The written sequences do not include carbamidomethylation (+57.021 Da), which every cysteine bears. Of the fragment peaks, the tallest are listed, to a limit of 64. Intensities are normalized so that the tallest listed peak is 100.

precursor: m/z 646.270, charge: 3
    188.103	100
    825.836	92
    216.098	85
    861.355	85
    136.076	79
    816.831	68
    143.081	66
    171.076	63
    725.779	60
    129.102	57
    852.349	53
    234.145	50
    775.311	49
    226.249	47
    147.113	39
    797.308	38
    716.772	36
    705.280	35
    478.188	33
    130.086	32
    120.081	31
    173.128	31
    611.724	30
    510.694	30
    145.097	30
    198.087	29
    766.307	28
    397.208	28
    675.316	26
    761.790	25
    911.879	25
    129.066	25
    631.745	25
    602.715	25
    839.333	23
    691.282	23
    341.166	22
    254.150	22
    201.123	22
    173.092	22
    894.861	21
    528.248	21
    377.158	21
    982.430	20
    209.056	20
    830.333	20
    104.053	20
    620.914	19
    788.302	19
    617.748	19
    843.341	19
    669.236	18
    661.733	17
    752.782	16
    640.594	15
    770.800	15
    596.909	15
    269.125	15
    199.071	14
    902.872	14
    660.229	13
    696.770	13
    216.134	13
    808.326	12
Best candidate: NTATVLDSDGSYFMYSK plus a calcium ion in place of two protons (+37.947 Da), site not determined
How sure: highly likely
Peak labels: [(104.053, "immonium M"), (120.081, "immonium F"), (129.102, "y1-H2O"), (130.086, "y1-NH3"), (136.076, "immonium Y"), (145.097, "int TA-CO"), (147.113, "y1"), (173.092, "int TA"), (173.128, "int TV-CO"), (188.103, "a2"), (198.087, "b2-H2O"), (199.071, "b2-NH3"), (201.123, "int TV"), (216.098, "b2"), (216.134, "y2-H2O"), (234.145, "y2"), (269.125, "b3-H2O"), (397.208, "y3"), (528.248, "y4"), (602.715, "y10-H2O++"), (611.724, "y10++"), (640.594, "p-NH3+++"), (660.229, "y11-H2O++"), (669.236, "y11++"), (675.316, "y5"), (716.772, "y12-H2O++"), (725.779, "y12++"), (766.307, "y13-H2O++"), (775.311, "y13++"), (816.831, "y14-H2O++"), (825.836, "y14++"), (852.349, "y15-H2O++"), (861.355, "y15++"), (902.872, "y16-H2O++"), (911.879, "y16++"), (982.430, "y8")]

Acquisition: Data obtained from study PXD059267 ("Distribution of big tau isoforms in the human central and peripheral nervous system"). The sample was prepared from Homo sapiens. Digestion of the proteins employed trypsin. The instrument was Orbitrap Exploris 480, and the fragmentation method was HCD.